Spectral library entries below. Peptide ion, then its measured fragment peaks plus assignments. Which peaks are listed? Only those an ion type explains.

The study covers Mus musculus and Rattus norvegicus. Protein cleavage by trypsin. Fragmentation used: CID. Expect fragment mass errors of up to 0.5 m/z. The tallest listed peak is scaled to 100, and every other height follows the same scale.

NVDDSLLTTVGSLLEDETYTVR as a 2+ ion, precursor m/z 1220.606
> mz = 375.15; h = 5; ion = y3
> mz = 538.30; h = 2; ion = y4
> mz = 626.34; h = 2; ion = b6-H2O
> mz = 627.25; h = 3; ion = b6-NH3
> mz = 639.42; h = 6; ion = y5
> mz = 740.35; h = 4; ion = b7-NH3
> mz = 757.30; h = 6; ion = b7
> mz = 768.48; h = 8; ion = y6
> mz = 769.43; h = 4; ion = y6 iso1
> mz = 840.43; h = 2; ion = b8-H2O
> mz = 841.44; h = 4; ion = b8-NH3
> mz = 858.40; h = 5; ion = b8
> mz = 866.44; h = 2; ion = y7-NH3
> mz = 883.42; h = 16; ion = y7
> mz = 884.49; h = 11; ion = y7 iso1
> mz = 941.56; h = 3; ion = b9-H2O
> mz = 942.55; h = 3; ion = b9-NH3
> mz = 994.49; h = 3; ion = y8-H2O
> mz = 995.49; h = 5; ion = y8-NH3
> mz = 1012.45; h = 28; ion = y8
> mz = 1013.44; h = 15; ion = y8 iso1
> mz = 1040.60; h = 17; ion = b10-H2O
> mz = 1058.52; h = 7; ion = b10
> mz = 1059.60; h = 3; ion = b10 iso1
> mz = 1097.62; h = 4; ion = b11-H2O
> mz = 1115.56; h = 4; ion = b11
> mz = 1125.57; h = 42; ion = y9
> mz = 1126.58; h = 22; ion = y9 iso1
> mz = 1184.70; h = 5; ion = b12-H2O
> mz = 1238.67; h = 11; ion = y10
> mz = 1297.67; h = 5; ion = b13-H2O
> mz = 1298.64; h = 6; ion = b13-NH3
> mz = 1315.66; h = 3; ion = b13
> mz = 1325.67; h = 25; ion = y11
> mz = 1326.68; h = 18; ion = y11 iso1
> mz = 1364.77; h = 4; ion = y12-H2O
> mz = 1365.68; h = 5; ion = y12-NH3
> mz = 1382.71; h = 100; ion = y12
> mz = 1383.71; h = 82; ion = y12 iso1
> mz = 1410.81; h = 3; ion = b14-H2O
> mz = 1428.81; h = 6; ion = b14
> mz = 1429.81; h = 4; ion = b14 iso1
> mz = 1464.74; h = 2; ion = y13-NH3
> mz = 1481.81; h = 18; ion = y13
> mz = 1482.78; h = 12; ion = y13 iso1
> mz = 1557.92; h = 4; ion = b15
> mz = 1558.78; h = 2; ion = b15 iso1
> mz = 1582.88; h = 19; ion = y14
> mz = 1583.88; h = 18; ion = y14 iso1
> mz = 1666.93; h = 3; ion = y15-NH3
> mz = 1683.83; h = 18; ion = y15
> mz = 1684.88; h = 23; ion = y15 iso1
> mz = 1796.97; h = 8; ion = y16
> mz = 1797.97; h = 9; ion = y16 iso1
Assignment confidence: near certain, 99%

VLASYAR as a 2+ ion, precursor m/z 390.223
> mz = 175.13; h = 3; ion = y1
> mz = 185.12; h = 29; ion = a2
> mz = 213.06; h = 27; ion = b2
> mz = 284.13; h = 5; ion = b3
> mz = 409.23; h = 4; ion = y3
> mz = 496.23; h = 14; ion = y4
> mz = 549.18; h = 5; ion = y5-H2O
> mz = 567.27; h = 100; ion = y5
> mz = 680.31; h = 5; ion = y6
Assignment confidence: near certain, 99%

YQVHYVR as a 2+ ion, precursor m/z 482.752
> mz = 275.10; h = 9; ion = b2-NH3
> mz = 292.08; h = 32; ion = b2
> mz = 437.39; h = 45; ion = y3
> mz = 438.45; h = 5; ion = y3 iso1
> mz = 574.27; h = 67; ion = y4
> mz = 575.22; h = 6; ion = y4 iso1
> mz = 673.37; h = 100; ion = y5
> mz = 674.50; h = 5; ion = y5 iso1
Assignment confidence: very likely, 90%